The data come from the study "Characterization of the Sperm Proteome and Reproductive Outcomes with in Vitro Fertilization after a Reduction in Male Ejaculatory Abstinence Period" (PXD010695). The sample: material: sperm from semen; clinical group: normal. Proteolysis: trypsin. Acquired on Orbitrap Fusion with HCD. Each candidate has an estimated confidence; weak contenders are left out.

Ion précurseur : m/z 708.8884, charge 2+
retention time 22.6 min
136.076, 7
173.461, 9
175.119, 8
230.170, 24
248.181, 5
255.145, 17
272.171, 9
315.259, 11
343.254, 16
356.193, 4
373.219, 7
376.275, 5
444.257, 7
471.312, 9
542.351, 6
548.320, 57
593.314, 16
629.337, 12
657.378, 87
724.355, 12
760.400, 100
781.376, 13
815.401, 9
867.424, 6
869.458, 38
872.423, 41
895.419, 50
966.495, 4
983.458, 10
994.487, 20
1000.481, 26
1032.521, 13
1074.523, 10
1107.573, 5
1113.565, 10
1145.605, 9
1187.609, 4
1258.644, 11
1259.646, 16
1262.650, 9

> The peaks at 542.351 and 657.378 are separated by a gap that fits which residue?
Delta = 115.027; match: aspartate (D) (residue mass 115.027).

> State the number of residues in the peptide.
It contains 10 residues.

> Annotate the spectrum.
Y immonium	136.076
y1	175.119
whole tag	230.170
y2-NH3	255.145
y2	272.171
a1	315.259
b1	343.254
b2	471.312
b3	542.351
y4	548.320
b4	657.378
y6	760.400
b6	869.458
b7	1032.521
y9	1074.523
b8	1145.605

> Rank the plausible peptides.
(tmt)-IQADPDYLPR, 99%

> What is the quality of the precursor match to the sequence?
The m/z should be 708.8879 in theory, so the error is +0.8 ppm.

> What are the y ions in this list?
y1, y2, y4, y6 and y9.

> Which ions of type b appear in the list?
b1, b2, b3, b4, b6, b7 and b8.